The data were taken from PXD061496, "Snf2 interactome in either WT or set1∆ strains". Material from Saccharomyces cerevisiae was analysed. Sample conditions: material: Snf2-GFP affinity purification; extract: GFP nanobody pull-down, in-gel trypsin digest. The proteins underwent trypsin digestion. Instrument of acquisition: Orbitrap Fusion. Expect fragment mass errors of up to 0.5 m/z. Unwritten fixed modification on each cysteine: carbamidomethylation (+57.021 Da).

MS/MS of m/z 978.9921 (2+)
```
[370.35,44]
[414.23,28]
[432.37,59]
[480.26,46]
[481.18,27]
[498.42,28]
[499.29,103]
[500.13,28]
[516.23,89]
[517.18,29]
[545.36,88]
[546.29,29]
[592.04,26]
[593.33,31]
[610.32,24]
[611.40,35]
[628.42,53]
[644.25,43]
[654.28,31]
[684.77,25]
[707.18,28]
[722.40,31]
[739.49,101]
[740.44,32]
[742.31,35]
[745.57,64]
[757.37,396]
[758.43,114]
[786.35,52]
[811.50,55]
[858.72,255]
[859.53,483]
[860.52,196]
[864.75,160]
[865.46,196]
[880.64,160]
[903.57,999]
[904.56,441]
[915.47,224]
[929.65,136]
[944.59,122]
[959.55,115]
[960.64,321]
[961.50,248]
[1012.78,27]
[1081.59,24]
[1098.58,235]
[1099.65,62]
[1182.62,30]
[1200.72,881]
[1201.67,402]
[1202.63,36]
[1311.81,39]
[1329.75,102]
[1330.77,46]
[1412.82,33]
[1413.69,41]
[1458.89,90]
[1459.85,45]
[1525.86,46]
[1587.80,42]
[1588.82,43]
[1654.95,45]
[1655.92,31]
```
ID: IQKEEEPEN[Deamidated]NTVIEGVK
Confidence: almost certain, 98%
Calculated mass: 1955.9688 Da; Precursor mass error: +0.4 ppm; Share of listed intensity explained: 53%; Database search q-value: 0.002; From protein: SWI/SNF complex subunit SWI3 (SWI3, P32591); Organism: Saccharomyces cerevisiae; Precursor neutral mass: 1955.970 Da
Peak annotations: b3 = 370.35; y4-H2O = 414.23; y4 = 432.37; b4 = 499.29; b4 isotope = 500.13; y5 = 545.36; y5 isotope = 546.29; b5-H2O = 610.32; b5-NH3 = 611.40; b5 = 628.42; b6-H2O = 739.49; y7 = 745.57; b6 = 757.37; b6 isotope = 758.43; y15 2+ = 858.72; y8 = 859.53; y8 isotope = 860.52; b9-NH3 = 1081.59; b9 = 1098.58; b9 isotope = 1099.65; y11-H2O = 1182.62; y11 = 1200.72; y11 isotope = 1201.67; y12-H2O = 1311.81; y12 = 1329.75; y12 isotope = 1330.77; b12 = 1412.82; y13 = 1458.89; y13 isotope = 1459.85; b13 = 1525.86; y14 = 1587.80; y14 isotope = 1588.82; b14 = 1654.95; b14 isotope = 1655.92